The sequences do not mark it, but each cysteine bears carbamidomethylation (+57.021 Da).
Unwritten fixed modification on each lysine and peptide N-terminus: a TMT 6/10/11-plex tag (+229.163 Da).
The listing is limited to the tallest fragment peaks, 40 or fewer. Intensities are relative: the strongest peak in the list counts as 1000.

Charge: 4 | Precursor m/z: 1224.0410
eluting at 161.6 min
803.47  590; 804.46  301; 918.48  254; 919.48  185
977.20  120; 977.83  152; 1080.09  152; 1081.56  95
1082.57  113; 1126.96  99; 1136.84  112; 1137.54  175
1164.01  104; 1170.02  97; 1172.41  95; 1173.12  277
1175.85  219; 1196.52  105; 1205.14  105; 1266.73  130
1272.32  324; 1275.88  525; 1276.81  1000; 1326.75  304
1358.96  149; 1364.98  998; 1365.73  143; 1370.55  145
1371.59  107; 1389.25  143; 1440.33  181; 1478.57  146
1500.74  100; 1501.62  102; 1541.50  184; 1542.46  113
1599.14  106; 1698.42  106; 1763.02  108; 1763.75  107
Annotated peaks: 803.47 y5+, 918.48 y6+ +D, 1081.56 y7+ +Y, 1196.52 y8+ +D, 1370.55 y10+ +SS, 1172.41 y19++, 977.20 b14++, 1136.84 b17++ +GFD, 1275.88 b19++ +YD, 804.46 y5+ M+1, 1371.59 y10+ M+1
Call: LDHVNIVHYNGCWDGFDYDPETSDDSLESSDYDPENSK, toss-up
Neutral mass: 4892.135 Da

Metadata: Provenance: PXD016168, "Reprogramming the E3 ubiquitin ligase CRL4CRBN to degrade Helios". The sample originates from Homo sapiens. Sample conditions: run type: fraction series; strain: Jurkat; material: cells; health: T-cell acute lymphoblastic leukemia cell line; time: 4 hours; tmt channels: vehicle (DMSO) x3, ALV1 1 µM, ALV2 1 µM; fraction: 5. Proteolysis: trypsin. How were the spectra acquired? On Orbitrap Fusion Lumos, using CID. MS2 resolution: low (0.5 m/z tolerance).